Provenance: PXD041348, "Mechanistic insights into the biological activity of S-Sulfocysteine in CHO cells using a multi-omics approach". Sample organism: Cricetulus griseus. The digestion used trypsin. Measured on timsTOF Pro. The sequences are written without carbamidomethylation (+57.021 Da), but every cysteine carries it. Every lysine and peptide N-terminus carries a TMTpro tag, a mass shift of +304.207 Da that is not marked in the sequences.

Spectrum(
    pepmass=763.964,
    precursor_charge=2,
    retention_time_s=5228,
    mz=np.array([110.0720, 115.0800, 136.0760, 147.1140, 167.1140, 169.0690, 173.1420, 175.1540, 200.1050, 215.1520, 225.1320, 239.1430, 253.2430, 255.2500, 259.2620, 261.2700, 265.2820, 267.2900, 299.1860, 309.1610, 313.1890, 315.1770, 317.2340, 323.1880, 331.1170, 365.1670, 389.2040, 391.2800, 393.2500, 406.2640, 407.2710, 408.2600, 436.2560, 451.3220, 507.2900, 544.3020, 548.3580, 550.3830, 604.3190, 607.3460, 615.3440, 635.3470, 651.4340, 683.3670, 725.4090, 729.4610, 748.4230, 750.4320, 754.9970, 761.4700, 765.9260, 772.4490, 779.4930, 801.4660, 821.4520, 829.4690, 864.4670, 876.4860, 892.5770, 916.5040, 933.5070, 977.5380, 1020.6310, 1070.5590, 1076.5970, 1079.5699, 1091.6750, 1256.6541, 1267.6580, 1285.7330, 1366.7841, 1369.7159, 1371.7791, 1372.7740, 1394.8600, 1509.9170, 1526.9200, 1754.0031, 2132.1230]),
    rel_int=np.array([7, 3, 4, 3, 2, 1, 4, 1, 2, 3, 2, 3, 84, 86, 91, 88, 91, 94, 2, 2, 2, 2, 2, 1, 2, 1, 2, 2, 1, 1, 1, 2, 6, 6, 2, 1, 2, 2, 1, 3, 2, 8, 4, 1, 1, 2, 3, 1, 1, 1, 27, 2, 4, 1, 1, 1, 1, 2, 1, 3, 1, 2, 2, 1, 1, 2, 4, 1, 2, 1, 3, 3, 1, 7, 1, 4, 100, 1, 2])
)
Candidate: MAQIQTVK 0.90
PTMs: only the fixed ones | Theoretical neutral mass: 1525.9147 Da | Intensity explained: 18% | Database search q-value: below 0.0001 | Order not shown by the fragments: none
What each peak is: 408.2600 (a1); 436.2560 (b1); 451.3220 (y1); 507.2900 (b2); 550.3830 (y2); 607.3460 (a3); 635.3470 (b3); 651.4340 (y3); 748.4230 (b4); 761.4700 (y4-H2O); 779.4930 (y4); 876.4860 (b5); 892.5770 (y5); 977.5380 (b6); 1020.6310 (y6); 1076.5970 (b7); 1091.6750 (y7); 1526.9200 (p)